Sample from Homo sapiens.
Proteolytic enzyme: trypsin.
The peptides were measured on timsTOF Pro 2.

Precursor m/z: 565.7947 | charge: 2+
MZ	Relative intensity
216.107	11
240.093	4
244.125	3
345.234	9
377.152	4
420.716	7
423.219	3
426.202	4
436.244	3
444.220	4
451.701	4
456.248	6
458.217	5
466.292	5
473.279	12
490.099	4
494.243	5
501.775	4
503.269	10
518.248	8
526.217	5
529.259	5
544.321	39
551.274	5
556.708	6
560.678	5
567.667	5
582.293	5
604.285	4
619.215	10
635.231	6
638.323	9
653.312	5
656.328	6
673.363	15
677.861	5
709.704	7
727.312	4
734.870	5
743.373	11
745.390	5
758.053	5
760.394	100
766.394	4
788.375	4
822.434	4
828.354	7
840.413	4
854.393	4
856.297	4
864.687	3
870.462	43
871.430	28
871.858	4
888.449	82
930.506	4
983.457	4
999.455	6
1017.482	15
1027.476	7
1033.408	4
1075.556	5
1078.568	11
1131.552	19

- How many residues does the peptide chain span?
  It contains 10 residues.

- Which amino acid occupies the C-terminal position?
  Arginine [R].

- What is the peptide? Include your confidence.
  LEQSEAQLGR (firm, 99%)

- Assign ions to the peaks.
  {"y4-17": 456.248, "b4": 458.217, "y4": 473.279, "y5": 544.321, "y6-17": 656.328, "y6": 673.363, "y7-17": 743.373, "y7": 760.394, "y8-17": 871.430, "y8": 888.449, "y9": 1017.482}

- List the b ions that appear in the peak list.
  b4.

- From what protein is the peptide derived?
  COP9 signalosome complex subunit 5 (COPS5, Q92905), residues 273 to 282.

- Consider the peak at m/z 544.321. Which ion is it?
  m/z 544.321: y5, the last 5 residues (AQLGR), charge 1+.

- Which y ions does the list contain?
  y4, y5, y6, y7, y8 and y9.